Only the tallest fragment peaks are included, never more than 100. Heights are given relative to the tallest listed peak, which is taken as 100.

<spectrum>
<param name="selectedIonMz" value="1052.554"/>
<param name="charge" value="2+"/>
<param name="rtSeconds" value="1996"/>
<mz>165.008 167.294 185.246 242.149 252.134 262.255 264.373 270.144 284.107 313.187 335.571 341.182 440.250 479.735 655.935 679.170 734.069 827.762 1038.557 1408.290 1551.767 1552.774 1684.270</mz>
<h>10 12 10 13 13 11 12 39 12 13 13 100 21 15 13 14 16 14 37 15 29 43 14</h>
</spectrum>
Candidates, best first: {"[Acetyl]-NLAVLPNSNTPVSSTSVHPK": "doubtful"}
Observed mass: 2103.093 Da
Interpreted peaks:
242.149 a2
252.134 b2-H2O
270.144 b2
313.187 a3
341.182 b3
440.250 b4
1038.557 y10
1551.767 y15
1552.774 y15 isotope

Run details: Sample species: Flavobacterium johnsoniae UW101. The sample: strain: UW101; extract: SDS-PAGE gel bands, trypsin digest. Protease for the digest: trypsin. Source instrument: Orbitrap Fusion Lumos.